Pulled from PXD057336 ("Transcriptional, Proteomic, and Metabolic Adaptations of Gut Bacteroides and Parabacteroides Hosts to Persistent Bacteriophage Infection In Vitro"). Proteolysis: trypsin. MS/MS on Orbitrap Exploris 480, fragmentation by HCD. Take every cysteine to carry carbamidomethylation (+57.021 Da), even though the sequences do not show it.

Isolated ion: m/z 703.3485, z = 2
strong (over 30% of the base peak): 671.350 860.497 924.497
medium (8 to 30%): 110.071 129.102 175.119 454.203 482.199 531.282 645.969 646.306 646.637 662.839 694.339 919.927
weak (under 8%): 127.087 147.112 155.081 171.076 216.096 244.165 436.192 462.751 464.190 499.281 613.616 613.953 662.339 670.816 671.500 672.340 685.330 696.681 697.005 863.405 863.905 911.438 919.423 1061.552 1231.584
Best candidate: GGTEHPM(+15.99)TLYKR (confidence 90%)
Mods: oxidation on M7
Chemical formula: C60H96N18O19S
Precursor error: +0.3 ppm
Intensity explained: 62%
Bond coverage: 4 of 11
Precursor neutral mass: 1404.682 Da
Order not fixed by the main ion series: G1-T3, P6-K11
Fragment assignments: 175.12 (y1) | 924.50 (y7) | 462.75 (y7^2) | 1061.55 (y8) | 531.28 (y8^2) | 216.10 (b3) | 482.20 (b5) | 1231.58 (b11) | 860.50 (y7-CH4SO) | 499.28 (y8-CH4SO^2) | 464.19 (b5-H2O) | 454.20 (a5) | 671.35 (precursor-CH4SO^2) | 694.34 (precursor-H2O^2) | 110.07 (Imm-H)